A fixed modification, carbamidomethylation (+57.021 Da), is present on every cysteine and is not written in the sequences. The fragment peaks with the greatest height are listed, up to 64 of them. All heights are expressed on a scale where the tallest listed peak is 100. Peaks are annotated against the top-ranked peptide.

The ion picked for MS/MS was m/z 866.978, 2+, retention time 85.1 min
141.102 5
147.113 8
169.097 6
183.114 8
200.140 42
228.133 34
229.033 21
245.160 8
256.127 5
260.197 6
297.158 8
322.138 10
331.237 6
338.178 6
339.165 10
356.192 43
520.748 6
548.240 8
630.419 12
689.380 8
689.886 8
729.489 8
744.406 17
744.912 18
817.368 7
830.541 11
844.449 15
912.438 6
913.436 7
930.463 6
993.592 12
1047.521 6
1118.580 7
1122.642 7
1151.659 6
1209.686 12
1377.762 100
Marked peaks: 1377.76 y13, 356.19 b3, 200.14 a2, 228.13 b2, 744.91 y14-NH3++, 744.41 y14-H2O++, 630.42 y6, 993.59 y9, 1209.69 y11, 830.54 y8, 339.17 b3-NH3, 147.11 y1, 297.16 QPA internal, 729.49 y7, 689.89 y13++ isotope, 689.38 y13++, 1122.64 y10, 331.24 y3, 338.18 b3-H2O, 169.10 PA internal, 260.20 y2, 256.13 PAS internal, 141.10 PA-CO internal
Putative peptide: NLQPASEYTVSLVAIK
Posterior probability: 99%
Runners-up: none
Calculated mass: 1731.9407 Da
Matched intensity: 76%
Protein match: Fibronectin (FN1, P02751)
Residues whose order the peaks leave open: N1-L2, P4-A5, S11-V13

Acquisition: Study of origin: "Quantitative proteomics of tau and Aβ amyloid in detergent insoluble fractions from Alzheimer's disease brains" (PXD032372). Sample species: Homo sapiens. Conditions of this sample: material: frontal cortex; clinical group: Alzheimer's disease. Enzymatic digestion was performed using trypsin. Mass spectrometer Orbitrap Eclipse, fragmentation HCD.